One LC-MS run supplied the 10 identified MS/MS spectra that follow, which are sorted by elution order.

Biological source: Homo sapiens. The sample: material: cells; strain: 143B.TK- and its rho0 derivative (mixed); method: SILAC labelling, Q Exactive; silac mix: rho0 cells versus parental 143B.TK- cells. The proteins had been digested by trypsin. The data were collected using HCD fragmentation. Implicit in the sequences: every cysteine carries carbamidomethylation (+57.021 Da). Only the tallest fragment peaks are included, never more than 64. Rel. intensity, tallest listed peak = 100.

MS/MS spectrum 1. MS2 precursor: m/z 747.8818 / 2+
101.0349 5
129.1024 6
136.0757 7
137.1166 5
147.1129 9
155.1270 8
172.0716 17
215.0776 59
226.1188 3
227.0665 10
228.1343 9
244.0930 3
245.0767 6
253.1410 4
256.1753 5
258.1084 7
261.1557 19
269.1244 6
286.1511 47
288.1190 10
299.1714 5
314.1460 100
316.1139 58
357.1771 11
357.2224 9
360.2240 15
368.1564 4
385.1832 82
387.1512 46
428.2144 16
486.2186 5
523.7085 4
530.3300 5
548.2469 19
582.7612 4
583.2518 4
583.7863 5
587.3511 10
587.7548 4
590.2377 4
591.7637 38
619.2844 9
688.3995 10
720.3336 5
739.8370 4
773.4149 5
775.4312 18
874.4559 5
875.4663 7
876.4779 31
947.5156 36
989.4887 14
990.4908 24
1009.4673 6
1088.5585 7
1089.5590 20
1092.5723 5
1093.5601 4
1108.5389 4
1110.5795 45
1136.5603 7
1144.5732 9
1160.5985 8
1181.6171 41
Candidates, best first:
1. (carb)-GNVAYATSTGGIVNK [99%]
Matched intensity: 59%; Bonds covered: 13 of 14
Peak annotations: {"b1": 101.0349, "y1-H2O": 129.1024, "Imm-Y": 136.0757, "y1": 147.1129, "b2": 215.0776, "int GGI": 228.1343, "y2": 261.1557, "a3": 286.1511, "b3": 314.1460, "y3": 360.2240, "b4-NH3": 368.1564, "b4": 385.1832, "y5": 530.3300, "b5": 548.2469, "y6": 587.3511, "b6": 619.2844, "y7": 688.3995, "b7": 720.3336, "y8": 775.4312, "y9": 876.4779, "y10": 947.5156, "y11-H2O": 1092.5723, "y11-NH3": 1093.5601, "y11": 1110.5795, "y12": 1181.6171}

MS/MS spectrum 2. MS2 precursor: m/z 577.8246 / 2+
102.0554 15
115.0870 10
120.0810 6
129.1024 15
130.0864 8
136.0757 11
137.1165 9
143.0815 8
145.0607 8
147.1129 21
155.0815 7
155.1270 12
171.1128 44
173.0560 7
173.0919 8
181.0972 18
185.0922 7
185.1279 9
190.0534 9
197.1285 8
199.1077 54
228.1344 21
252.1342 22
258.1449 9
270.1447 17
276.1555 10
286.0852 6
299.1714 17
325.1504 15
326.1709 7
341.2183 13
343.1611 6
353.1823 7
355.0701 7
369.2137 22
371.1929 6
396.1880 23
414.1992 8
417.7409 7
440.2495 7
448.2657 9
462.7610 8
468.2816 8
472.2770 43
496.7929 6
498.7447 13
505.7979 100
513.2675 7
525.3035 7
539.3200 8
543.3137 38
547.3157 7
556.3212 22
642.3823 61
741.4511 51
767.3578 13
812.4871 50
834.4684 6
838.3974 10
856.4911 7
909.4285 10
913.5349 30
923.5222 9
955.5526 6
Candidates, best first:
1. (carb)-TPTAVVAPVEK [99%]
Matched intensity: 74%; Bonds covered: 9 of 10
Peak annotations: {"Imm-E": 102.0554, "y1-H2O": 129.1024, "y1-NH3": 130.0864, "b1": 145.0607, "y1": 147.1129, "int TA-H2O": 155.0815, "int AV": 171.1128, "int TA": 173.0919, "int PT-H2O": 181.0972, "int PV": 197.1285, "int PT": 199.1077, "int PTA-H2O": 252.1342, "y2-H2O": 258.1449, "int PTA": 270.1447, "y2": 276.1555, "b3-H2O": 325.1504, "int PVE": 326.1709, "int AVVA": 341.2183, "b3": 343.1611, "int PTAV": 369.2137, "b4-H2O": 396.1880, "b4": 414.1992, "y9-H2O^2": 448.2657, "int PTAVV": 468.2816, "y4": 472.2770, "y10-H2O^2": 496.7929, "y10^2": 505.7979, "b5": 513.2675, "y5-H2O": 525.3035, "int PTAVVA": 539.3200, "y5": 543.3137, "y6": 642.3823, "y7": 741.4511, "y8": 812.4871, "y9": 913.5349}

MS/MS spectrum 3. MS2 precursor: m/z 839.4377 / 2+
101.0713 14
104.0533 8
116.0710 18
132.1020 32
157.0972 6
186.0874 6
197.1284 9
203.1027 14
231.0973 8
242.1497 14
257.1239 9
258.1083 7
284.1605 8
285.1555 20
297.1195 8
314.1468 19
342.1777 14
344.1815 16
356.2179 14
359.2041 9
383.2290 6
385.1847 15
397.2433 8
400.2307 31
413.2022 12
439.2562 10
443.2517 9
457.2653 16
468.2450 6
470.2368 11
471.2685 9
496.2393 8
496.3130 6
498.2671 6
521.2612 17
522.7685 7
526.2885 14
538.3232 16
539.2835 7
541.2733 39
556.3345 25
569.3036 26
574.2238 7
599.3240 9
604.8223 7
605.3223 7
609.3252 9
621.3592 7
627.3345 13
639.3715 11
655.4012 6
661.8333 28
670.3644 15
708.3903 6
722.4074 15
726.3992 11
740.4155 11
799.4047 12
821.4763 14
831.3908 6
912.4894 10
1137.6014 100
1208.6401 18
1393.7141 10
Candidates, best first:
1. (carb)-LQGQAPGALEAGAAPAGR [99%]
Matched intensity: 49%; Bonds covered: 11 of 17
Peak annotations: {"Imm-Q": 101.0713, "b1": 157.0972, "int GAL": 242.1497, "int GQA": 257.1239, "int EAG": 258.1083, "b2": 285.1555, "int QGQ": 314.1468, "b3": 342.1777, "int QGQA": 385.1847, "y4": 400.2307, "int PGALE": 468.2450, "b4": 470.2368, "y5": 471.2685, "int PGALEA": 539.2835, "b5": 541.2733, "y13^2": 569.3036, "y7": 599.3240, "y14^2": 604.8223, "y14^2+i": 605.3223, "y8": 670.3644, "y9": 799.4047, "y10": 912.4894, "y13": 1137.6014, "y14": 1208.6401, "y16": 1393.7141}

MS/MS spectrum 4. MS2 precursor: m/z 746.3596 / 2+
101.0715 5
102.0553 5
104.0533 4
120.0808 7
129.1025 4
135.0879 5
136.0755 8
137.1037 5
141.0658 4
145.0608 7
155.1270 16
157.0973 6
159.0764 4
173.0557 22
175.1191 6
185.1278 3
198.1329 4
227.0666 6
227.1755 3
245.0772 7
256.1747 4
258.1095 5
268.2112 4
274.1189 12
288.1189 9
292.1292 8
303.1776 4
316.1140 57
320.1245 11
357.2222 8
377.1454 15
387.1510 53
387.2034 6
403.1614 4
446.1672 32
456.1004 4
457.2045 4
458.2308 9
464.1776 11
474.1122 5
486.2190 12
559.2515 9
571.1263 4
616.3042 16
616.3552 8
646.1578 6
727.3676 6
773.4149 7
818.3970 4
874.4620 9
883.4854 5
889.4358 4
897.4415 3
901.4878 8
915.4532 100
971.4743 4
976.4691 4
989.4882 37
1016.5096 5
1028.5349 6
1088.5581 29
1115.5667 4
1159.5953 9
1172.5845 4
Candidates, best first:
1. (carb)-EFGSLPTTPSEQR [99%]
Matched intensity: 41%; Bonds covered: 9 of 12
Peak annotations: {"Imm-Q": 101.0715, "Imm-E": 102.0553, "Imm-F": 120.0808, "a1": 145.0608, "b1": 173.0557, "y1": 175.1191, "a2": 292.1292, "y2": 303.1776, "b2": 320.1245, "b3": 377.1454, "b4-H2O": 446.1672, "y8^2": 458.2308, "b4": 464.1776, "b5-H2O": 559.2515, "y5": 616.3042, "y7": 818.3970, "y8-H2O": 897.4415, "y8": 915.4532, "y9": 1028.5349, "y10": 1115.5667, "y11": 1172.5845}

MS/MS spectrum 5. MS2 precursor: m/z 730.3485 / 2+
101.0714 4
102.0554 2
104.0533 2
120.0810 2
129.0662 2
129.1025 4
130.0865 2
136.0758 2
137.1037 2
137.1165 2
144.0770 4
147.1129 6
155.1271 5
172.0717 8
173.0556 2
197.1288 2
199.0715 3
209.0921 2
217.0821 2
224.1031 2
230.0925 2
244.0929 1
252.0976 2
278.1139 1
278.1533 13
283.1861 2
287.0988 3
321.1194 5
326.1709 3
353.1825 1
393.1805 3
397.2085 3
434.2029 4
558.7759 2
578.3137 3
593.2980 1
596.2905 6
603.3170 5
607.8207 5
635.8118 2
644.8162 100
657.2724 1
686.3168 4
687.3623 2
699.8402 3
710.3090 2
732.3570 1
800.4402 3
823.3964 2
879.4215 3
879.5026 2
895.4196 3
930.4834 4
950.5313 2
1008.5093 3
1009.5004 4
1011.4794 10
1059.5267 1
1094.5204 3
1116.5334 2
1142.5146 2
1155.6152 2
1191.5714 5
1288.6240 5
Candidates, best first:
1. (carb)-QPPSQFEPLDMK [99%]
Matched intensity: 64%; Bonds covered: 9 of 11
Peak annotations: {"Imm-Q": 101.0714, "Imm-E": 102.0554, "Imm-M": 104.0533, "Imm-F": 120.0810, "y1-H2O": 129.1025, "y1-NH3": 130.0865, "a1": 144.0770, "y1": 147.1129, "b1": 172.0717, "b2-NH3": 252.0976, "y2": 278.1533, "int PLD": 326.1709, "y3": 393.1805, "y10^2": 596.2905, "y5": 603.3170, "y11-H2O^2": 635.8118, "y11^2": 644.8162, "int PPSQFE": 686.3168, "y6": 732.3570, "y7": 879.4215, "y9": 1094.5204, "y10": 1191.5714, "y11": 1288.6240}

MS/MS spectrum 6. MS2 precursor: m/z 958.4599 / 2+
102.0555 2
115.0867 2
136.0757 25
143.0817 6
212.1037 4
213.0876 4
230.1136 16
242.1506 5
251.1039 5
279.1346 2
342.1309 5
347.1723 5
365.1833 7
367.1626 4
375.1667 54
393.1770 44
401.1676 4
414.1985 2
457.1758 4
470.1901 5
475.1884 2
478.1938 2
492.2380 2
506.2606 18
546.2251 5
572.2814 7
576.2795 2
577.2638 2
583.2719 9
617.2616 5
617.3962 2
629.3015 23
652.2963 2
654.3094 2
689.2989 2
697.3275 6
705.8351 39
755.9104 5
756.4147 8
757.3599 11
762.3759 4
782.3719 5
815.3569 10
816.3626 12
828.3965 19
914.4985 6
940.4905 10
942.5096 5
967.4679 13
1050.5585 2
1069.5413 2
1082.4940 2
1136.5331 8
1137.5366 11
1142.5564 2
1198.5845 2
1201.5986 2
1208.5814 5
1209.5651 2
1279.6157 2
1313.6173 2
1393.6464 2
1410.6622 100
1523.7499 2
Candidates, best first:
1. (carb)-VSYIPDEQIAQGPENGR [99%]
Matched intensity: 74%; Bonds covered: 11 of 16
Peak annotations: {"Imm-E": 102.0555, "a1": 115.0867, "Imm-Y": 136.0757, "b1": 143.0817, "b2-H2O": 212.1037, "int PD": 213.0876, "b2": 230.1136, "int QI": 242.1506, "int SY": 251.1039, "int PDE": 342.1309, "a3": 365.1833, "b3-H2O": 375.1667, "b3": 393.1770, "int PDEQ": 470.1901, "b4": 506.2606, "y5": 572.2814, "int PDEQI": 583.2719, "y6": 629.3015, "int PDEQIA": 654.3094, "y13-NH3^2": 697.3275, "y13^2": 705.8351, "y7": 757.3599, "y14^2": 762.3759, "y8": 828.3965, "y10": 1069.5413, "y11": 1198.5845, "y12": 1313.6173, "y13-NH3": 1393.6464, "y13": 1410.6622, "y14": 1523.7499}

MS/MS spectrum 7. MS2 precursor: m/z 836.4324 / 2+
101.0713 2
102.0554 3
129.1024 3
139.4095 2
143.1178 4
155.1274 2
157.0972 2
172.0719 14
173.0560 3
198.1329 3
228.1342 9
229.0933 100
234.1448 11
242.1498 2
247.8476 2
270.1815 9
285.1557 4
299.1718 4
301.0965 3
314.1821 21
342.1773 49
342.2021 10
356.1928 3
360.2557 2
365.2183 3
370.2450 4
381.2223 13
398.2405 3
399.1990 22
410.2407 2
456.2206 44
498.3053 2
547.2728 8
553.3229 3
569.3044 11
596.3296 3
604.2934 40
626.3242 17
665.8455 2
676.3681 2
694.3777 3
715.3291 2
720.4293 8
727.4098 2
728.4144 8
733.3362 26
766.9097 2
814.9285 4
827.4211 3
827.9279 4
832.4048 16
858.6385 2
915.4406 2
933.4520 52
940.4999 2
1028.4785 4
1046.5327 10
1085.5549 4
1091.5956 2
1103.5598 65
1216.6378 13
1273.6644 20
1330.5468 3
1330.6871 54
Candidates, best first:
1. (carb)-GAGIGGLGITVEGPSESK [99%]
Matched intensity: 84%; Bonds covered: 13 of 17
Peak annotations: {"Imm-E": 102.0554, "y1-H2O": 129.1024, "b2": 172.0719, "int GIG": 228.1342, "b3": 229.0933, "y2": 234.1448, "int AGI": 242.1498, "int GIGG": 285.1557, "int AGIG": 299.1718, "a4": 314.1821, "b4": 342.1773, "b5": 399.1990, "b6": 456.2206, "y5": 547.2728, "b7": 569.3044, "y6": 604.2934, "b8": 626.3242, "y14^2": 665.8455, "y7-H2O": 715.3291, "y7": 733.3362, "precursor-H2O^2": 827.4211, "precursor-H2O^2+i": 827.9279, "y8": 832.4048, "y9-H2O": 915.4406, "y9": 933.4520, "y10": 1046.5327, "y11-H2O": 1085.5549, "y11": 1103.5598, "y12": 1216.6378, "y13": 1273.6644, "y14": 1330.6871}

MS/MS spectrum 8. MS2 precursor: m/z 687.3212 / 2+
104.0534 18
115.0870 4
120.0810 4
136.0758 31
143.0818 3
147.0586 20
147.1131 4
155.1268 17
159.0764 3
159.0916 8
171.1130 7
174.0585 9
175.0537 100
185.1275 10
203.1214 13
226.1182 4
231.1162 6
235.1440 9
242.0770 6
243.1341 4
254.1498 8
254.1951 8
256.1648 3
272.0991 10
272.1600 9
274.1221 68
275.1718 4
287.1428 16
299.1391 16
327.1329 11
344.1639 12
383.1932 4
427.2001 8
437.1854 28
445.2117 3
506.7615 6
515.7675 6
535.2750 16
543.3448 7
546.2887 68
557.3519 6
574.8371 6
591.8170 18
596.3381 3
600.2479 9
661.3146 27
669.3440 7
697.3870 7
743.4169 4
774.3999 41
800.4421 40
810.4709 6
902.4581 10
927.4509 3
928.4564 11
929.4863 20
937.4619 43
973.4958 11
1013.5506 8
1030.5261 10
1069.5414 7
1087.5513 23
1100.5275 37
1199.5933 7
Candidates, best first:
1. (carb)-MVYYLDPSSQK [99%]
Matched intensity: 56%; Bonds covered: 8 of 10
Peak annotations: {"Imm-M": 104.0534, "Imm-Y": 136.0758, "a1": 147.0586, "y1": 147.1131, "b1": 175.0537, "b2": 274.1221, "y2": 275.1718, "int YY-CO": 299.1391, "int YY": 327.1329, "b3": 437.1854, "y5": 546.2887, "b4": 600.2479, "y6": 661.3146, "y7": 774.3999, "y8": 937.4619, "y9": 1100.5275, "y10": 1199.5933}

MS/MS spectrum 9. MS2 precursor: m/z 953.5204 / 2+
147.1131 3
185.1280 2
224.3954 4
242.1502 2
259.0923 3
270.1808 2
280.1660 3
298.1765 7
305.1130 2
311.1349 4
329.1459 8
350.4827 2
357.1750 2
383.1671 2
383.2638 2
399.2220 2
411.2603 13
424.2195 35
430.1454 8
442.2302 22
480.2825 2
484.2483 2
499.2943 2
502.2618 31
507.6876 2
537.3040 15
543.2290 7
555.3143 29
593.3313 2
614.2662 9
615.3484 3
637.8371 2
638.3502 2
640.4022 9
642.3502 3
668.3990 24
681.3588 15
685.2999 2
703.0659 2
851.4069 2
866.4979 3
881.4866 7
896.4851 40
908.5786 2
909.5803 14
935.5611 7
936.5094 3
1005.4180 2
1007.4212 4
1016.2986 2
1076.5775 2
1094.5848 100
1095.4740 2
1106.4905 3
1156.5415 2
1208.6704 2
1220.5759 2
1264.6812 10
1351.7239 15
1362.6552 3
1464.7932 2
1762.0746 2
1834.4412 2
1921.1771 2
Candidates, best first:
1. (carb)-TPSLISGIPTPPSLPGNSK [99%]
Matched intensity: 70%; Bonds covered: 10 of 18
Peak annotations: {"y1": 147.1131, "int PSL-H2O": 280.1660, "int PSL": 298.1765, "b3-H2O": 311.1349, "b3": 329.1459, "int PSLI": 411.2603, "b4-H2O": 424.2195, "b4": 442.2302, "y5-H2O": 484.2483, "y5": 502.2618, "b5-H2O": 537.3040, "b5": 555.3143, "int PTPPSL": 593.3313, "y6": 615.3484, "b6": 642.3502, "b7-H2O": 681.3588, "y18^2": 881.4866, "y9": 896.4851, "y11-H2O": 1076.5775, "y11": 1094.5848, "y13": 1264.6812, "y14": 1351.7239}

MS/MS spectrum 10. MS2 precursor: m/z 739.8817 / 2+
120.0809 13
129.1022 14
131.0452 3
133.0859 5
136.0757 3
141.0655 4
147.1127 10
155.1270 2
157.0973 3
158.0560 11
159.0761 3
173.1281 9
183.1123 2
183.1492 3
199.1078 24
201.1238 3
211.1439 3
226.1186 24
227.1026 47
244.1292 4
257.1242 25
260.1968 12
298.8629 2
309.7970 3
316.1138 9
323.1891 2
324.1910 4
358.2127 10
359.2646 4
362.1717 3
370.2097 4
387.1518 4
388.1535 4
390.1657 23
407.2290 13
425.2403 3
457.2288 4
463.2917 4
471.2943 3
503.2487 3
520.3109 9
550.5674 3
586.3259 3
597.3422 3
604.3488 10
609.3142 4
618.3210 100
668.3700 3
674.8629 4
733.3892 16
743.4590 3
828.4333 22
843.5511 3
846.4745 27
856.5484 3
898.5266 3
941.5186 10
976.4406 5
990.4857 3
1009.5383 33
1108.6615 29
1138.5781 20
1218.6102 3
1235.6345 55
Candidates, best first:
1. (carb)-SLPEYLENMVIK [99%]
Matched intensity: 64%; Bonds covered: 10 of 11
Peak annotations: {"y1-H2O": 129.1022, "b1": 131.0452, "Imm-Y": 136.0757, "y1": 147.1127, "int LP-CO": 183.1492, "int PE-CO": 199.1078, "int LP": 211.1439, "b2-H2O": 226.1186, "int PE": 227.1026, "b2": 244.1292, "y2": 260.1968, "y3": 359.2646, "int PEY": 390.1657, "int LPEY": 503.2487, "y5": 604.3488, "y10-H2O^2": 609.3142, "y10^2": 618.3210, "y11^2": 674.8629, "y6": 733.3892, "y7": 846.4745, "y8": 1009.5383, "y9": 1138.5781, "y10-NH3": 1218.6102, "y10": 1235.6345}